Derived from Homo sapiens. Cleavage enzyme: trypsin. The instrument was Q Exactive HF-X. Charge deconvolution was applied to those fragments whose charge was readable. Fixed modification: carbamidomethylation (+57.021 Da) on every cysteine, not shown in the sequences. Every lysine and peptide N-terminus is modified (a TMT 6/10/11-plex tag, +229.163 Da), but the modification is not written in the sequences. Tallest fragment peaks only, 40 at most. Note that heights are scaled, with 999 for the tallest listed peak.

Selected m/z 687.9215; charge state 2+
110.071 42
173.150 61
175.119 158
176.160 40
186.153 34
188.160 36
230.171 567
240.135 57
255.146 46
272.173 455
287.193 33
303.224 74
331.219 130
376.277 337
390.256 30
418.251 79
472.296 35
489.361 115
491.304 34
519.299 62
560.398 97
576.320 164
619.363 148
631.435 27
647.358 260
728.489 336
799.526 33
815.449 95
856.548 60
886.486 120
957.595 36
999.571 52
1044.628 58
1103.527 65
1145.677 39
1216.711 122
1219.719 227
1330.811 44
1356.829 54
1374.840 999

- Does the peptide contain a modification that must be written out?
  No, there is none to report.

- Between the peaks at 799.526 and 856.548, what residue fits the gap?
  For a gap of 57.022, the match is glycine (G), with residue mass 57.021.

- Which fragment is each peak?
  376.277 y1, 489.361 y2, 560.398 y3, 631.435 y4, 728.489 y5, 799.526 y6, 856.548 y7, 957.595 y8, 1044.628 y9, 331.219 b1, 418.251 b2, 519.299 b3, 576.320 b4, 647.358 b5, 815.449 b7, 886.486 b8, 999.571 b9, 303.224 a1, 390.256 a2, 491.304 a3, 619.363 a5, 1374.840 p, 240.135 internal APA, 230.171 tag ion

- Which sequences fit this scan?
  * TSTGAPAAIK: 99%

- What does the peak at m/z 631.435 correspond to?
  m/z 631.435 is identified as y4, representing the last 4 residues (AAIK), charge 1+.

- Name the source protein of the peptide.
  Macrophage-capping protein (CAPG, P40121), residues 128 to 137.